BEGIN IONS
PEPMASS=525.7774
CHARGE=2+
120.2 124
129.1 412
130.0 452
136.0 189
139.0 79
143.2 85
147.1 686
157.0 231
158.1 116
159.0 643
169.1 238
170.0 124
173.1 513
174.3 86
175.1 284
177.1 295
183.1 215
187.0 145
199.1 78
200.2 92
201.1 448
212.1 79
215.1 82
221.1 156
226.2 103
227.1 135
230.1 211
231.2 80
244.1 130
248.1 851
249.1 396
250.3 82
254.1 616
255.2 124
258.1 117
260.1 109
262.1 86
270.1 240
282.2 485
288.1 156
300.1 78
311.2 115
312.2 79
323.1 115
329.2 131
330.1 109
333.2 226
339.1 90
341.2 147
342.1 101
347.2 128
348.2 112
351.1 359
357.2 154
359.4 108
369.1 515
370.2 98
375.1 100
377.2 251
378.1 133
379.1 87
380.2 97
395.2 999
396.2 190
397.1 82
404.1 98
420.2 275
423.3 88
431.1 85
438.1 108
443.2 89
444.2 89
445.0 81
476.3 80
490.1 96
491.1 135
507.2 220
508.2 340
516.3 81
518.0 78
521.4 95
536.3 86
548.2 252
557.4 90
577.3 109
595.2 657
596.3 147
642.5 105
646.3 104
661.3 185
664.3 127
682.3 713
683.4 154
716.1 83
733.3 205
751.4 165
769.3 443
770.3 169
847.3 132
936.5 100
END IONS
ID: [-17.0265]-QGLSSSIFTK
P(correct): 99%
Alternative assignments: n/a
Elemental formula: C47H75N11O16 | Precursor mass error: +0.9 ppm | Bond coverage: 8 of 9 | Protein match: Alpha-aminoadipic semialdehyde dehydrogenase (Aldh7a1, Q9DBF1) | Stretches of unproven order: Q1-G2
Marked peaks:
129.1	y1-H2O
130.0	y1-NH3
147.1	y1
169.1	b2
230.1	y2-H2O
248.1	y2
254.1	a3
282.2	b3
341.2	a4
351.1	b4-H2O
369.1	b4
370.2	b4+i
377.2	y3-H2O
395.2	y3
396.2	y3+i
438.1	b5-H2O
508.2	y4
577.3	y5-H2O
595.2	y5
596.3	y5+i
664.3	y6-H2O
682.3	y6
683.4	y6+i
769.3	y7
770.3	y7+i

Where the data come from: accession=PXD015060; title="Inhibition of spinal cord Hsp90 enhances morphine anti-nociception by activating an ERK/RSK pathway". Sample organism: Mus musculus. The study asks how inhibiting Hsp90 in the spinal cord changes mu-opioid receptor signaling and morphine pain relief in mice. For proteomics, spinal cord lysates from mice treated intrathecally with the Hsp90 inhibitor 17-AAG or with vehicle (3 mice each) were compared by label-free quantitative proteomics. Sample conditions: material: spinal cord lysate; extract: SDS-PAGE gel slice, in-gel trypsin digest. Recorded on Orbitrap Fusion Lumos. Fragment masses are of low resolution, good to about 0.5 m/z.